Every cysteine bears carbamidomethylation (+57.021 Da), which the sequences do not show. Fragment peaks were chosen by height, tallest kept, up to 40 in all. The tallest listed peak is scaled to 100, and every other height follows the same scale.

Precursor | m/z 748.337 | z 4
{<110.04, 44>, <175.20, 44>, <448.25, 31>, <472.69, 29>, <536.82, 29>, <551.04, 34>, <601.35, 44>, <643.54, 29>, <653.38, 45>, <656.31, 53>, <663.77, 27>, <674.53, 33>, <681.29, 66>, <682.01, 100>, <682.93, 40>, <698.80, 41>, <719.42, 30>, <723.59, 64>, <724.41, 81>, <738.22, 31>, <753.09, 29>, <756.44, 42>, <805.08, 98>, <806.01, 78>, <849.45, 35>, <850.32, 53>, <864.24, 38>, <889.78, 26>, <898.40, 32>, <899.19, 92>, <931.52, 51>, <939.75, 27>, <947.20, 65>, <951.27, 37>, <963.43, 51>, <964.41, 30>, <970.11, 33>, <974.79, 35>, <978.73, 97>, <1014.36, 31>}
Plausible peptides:
  TPEGRAS[+79.9663]PAPGSGHPEGPGAHLDMNSLDR (confidence 50%)
  T[+79.9663]PEGRASPAPGSGHPEGPGAHLDMNSLDR (confidence 30%)
  other (confidence 20%)
Localization is not certain.
Neutral mass: 2989.319 Da
Fragment ions (top candidate):
110.04,imm. H
175.20,y1
536.82,y15+++ or b16+++
663.77,y12++
681.29,b7-H3PO4
682.01,y20+++ or b22-H3PO4+++
738.22,y22+++
753.09,b23+++
756.44,y14++
805.08,y15++ or b16++
849.45,b9-H3PO4
850.32,y7
939.75,b28+++
947.20,b9
963.43,y8
964.41,y8 M+1
1014.36,b21++

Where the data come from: In terms of species, the sample is from Homo sapiens. The protease used was trypsin. Fragment spectra were generated by HCD and measured on Orbitrap Eclipse. MS2 resolution: low (0.5 m/z tolerance).